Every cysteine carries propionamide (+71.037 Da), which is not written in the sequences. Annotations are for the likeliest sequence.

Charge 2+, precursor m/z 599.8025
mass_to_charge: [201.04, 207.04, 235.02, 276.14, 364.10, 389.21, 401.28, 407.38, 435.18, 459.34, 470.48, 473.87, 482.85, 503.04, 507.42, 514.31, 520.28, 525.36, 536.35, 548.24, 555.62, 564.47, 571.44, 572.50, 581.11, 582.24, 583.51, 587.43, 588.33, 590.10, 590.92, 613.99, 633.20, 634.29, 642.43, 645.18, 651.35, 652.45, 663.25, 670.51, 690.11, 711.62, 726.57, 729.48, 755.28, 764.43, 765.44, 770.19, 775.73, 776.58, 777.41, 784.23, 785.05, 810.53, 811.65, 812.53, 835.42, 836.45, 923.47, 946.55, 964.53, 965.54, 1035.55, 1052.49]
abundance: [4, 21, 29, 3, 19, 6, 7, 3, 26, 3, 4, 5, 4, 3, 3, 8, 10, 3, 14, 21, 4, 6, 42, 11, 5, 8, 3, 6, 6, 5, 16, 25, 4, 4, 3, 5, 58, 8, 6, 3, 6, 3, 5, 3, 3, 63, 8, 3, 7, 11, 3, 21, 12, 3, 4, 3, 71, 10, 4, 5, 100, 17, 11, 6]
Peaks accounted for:
- y2, 276.14
- y3, 389.21
- y4, 536.35
- y5, 651.35
- y6, 764.43
- y7, 835.42
- y8, 964.53
- y8++, 482.85
- y9, 1035.55
- b2, 235.02
- b3, 364.10
- b4, 435.18
- b5, 548.24
- b6, 663.25
- b8, 923.47
- b9, 1052.49
- y8-H2O, 946.55
- a2, 207.04
- a5, 520.28
- parent-H2O++, 590.92
- y5 isotope, 652.45
- y6 isotope, 765.44
- y7 isotope, 836.45
- y8 isotope, 965.54
Candidates, best first:
1. YAEAIDFLEK	confident, 99%
Modifications: none
Formula: C56H83N11O18
Calculated monoisotopic mass: 1197.5918 Da
Intensity explained: 67%
Measured neutral mass: 1197.590 Da
Order not fixed by the main ion series: none

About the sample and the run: The sample: run type: fraction series; organism: Methanosaeta and Candidatus Velamenicoccus archaeovorus (enrichment culture); material: cells; medium: methanogenic medium with limonene as carbon source; extract: 10 000 S pellet (10kS cells); fraction: gel slice 04. The protease used was trypsin. Spectra were acquired by CID fragmentation; the instrument was LTQ Orbitrap Velos. MS2 resolution: low (0.5 m/z tolerance).